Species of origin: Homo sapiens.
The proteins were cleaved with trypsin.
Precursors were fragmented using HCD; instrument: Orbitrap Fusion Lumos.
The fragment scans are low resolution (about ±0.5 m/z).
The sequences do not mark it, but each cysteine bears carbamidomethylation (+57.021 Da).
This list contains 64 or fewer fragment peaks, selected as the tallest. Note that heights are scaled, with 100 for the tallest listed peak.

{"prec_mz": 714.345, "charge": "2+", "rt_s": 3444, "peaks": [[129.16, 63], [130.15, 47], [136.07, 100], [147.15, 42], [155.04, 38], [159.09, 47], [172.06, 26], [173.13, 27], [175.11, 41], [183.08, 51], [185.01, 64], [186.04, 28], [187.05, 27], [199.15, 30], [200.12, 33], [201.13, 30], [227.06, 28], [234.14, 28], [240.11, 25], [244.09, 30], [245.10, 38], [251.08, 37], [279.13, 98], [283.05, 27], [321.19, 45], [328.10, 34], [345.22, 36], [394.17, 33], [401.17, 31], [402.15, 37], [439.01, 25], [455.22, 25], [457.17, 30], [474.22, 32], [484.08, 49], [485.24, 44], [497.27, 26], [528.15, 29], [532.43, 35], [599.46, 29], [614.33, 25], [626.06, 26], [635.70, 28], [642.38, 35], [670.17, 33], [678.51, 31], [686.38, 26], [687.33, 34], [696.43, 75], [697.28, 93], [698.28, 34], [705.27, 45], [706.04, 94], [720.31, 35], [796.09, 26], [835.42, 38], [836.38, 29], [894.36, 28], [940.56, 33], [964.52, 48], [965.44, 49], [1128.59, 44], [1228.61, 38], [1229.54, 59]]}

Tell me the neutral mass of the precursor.
Multiplying (m/z − 1.00728) by 2 gives a neutral mass of 1426.675 Da.

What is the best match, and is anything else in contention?
QATYEDFVEGLR (near certain)

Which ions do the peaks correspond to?
136.07: Imm-Y
183.08: b2-NH3
964.52: y8
705.27: p-H2O²⁺
175.11: y1
835.42: y7
1228.61: y10
345.22: y3
720.31: y6
200.12: b2
474.22: y4
283.05: b3-H2O
172.06: a2